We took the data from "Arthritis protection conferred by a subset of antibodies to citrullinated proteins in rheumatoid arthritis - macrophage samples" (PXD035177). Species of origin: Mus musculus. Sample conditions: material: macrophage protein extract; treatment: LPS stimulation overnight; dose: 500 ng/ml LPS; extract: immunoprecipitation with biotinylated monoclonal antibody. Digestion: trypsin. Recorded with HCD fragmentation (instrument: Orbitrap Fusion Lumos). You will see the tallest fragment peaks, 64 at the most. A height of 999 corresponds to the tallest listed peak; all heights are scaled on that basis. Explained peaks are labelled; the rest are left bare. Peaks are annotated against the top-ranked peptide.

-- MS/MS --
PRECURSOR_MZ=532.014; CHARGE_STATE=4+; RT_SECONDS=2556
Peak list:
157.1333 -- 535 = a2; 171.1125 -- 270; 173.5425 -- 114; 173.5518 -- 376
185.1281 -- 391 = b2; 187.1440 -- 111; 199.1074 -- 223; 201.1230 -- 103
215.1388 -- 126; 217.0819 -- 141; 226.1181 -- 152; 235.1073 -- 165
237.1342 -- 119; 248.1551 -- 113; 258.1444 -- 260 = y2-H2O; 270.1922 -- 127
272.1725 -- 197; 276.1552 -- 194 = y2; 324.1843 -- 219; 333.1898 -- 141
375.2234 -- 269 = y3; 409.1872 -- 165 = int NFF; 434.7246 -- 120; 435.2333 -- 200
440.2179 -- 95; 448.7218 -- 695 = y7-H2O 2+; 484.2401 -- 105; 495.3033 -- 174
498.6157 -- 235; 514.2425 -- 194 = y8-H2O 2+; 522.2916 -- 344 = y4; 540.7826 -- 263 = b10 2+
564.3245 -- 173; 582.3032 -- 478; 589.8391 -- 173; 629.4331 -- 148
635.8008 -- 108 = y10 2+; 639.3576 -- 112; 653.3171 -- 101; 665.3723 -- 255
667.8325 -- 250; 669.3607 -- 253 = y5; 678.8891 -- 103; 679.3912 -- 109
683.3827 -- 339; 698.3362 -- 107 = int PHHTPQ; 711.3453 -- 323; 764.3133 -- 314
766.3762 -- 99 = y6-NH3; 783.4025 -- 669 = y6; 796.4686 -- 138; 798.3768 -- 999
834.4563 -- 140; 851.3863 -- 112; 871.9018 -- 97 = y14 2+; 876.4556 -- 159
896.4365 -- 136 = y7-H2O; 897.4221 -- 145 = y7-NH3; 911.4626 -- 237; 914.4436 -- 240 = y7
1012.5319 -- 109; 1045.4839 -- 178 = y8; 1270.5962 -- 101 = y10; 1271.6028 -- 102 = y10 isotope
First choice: IAPTPHHTPQMMNFFVEK, almost certain, 99%
PTMs: none | Theoretical neutral mass: 2124.0285 Da | Explained intensity: 40% | From protein: 5-aminolevulinate synthase, non-specific, mitochondrial (Alas1, Q8VC19) | Precursor neutral mass: 2124.027 Da | Order not fixed by the main ion series: I1-A2, P3-T4, P5-T8, P9-Q10, E17-K18
Further peaks fit a co-eluting peptide: RIPQSTLSEFYPR (3+), giving b2 at 270.1922, y2 at 272.1725, y3 at 435.2333, b4 at 495.3033, y4 at 582.3032, b6 at 683.3827, y5 at 711.3453, b7 at 796.4686, y6 at 798.3768, y7 at 911.4626